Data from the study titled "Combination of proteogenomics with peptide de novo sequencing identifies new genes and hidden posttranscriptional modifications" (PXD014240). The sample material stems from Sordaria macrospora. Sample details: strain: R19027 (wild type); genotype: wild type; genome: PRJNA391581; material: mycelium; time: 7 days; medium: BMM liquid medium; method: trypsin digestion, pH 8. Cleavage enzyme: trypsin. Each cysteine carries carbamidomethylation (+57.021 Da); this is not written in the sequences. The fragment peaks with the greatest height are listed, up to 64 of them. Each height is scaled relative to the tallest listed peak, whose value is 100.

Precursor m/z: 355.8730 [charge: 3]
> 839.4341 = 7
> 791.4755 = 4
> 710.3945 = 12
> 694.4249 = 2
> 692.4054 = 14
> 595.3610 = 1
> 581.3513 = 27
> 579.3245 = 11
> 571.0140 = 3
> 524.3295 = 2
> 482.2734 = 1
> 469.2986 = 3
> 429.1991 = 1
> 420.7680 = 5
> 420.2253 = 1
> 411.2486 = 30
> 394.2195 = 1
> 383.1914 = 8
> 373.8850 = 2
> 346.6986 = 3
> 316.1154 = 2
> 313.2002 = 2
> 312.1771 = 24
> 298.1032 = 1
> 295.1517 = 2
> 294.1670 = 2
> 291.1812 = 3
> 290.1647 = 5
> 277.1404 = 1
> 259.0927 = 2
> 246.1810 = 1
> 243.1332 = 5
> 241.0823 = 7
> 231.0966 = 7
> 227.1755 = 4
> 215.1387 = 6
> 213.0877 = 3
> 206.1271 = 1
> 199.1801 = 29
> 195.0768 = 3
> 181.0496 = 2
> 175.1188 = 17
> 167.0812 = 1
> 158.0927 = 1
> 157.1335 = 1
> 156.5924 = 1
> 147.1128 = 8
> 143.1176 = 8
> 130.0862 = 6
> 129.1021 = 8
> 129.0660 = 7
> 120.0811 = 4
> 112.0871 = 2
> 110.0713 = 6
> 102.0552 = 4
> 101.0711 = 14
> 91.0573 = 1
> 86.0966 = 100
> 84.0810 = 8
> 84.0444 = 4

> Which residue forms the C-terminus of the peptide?
Arginine (R)

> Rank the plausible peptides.
1) LIEEGIVHR, very high

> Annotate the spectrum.
84.0444 E-H2O immonium, 86.0966 L/I immonium, 102.0552 E immonium, 110.0713 H immonium, 112.0871 R-NH3 immonium, 156.5924 y2²⁺, 158.0927 y1-NH3, 175.1188 y1, 199.1801 a2, 206.1271 y3²⁺, 215.1387 internal IE-CO, 227.1755 b2, 231.0966 internal EE-CO, 241.0823 internal EE-H2O, 243.1332 internal IE, 259.0927 internal EE, 291.1812 y5²⁺, 294.1670 y2-H2O, 295.1517 y2-NH3, 298.1032 internal EEG-H2O, 312.1771 y2, 316.1154 internal EEG, 346.6986 y6-H2O²⁺, 394.2195 y3-NH3, 411.2486 y3, 420.2253 y7²⁺, 429.1991 internal IEEG, 524.3295 y4, 581.3513 y5, 710.3945 y6, 839.4341 y7

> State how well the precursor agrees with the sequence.
The calculated m/z is 355.8732, so the error is -0.6 ppm.

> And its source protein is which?
Delta-aminolevulinic acid dehydratase (SMACR_02703, A0A8S9A312), residues 259 to 267.

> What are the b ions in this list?
b2.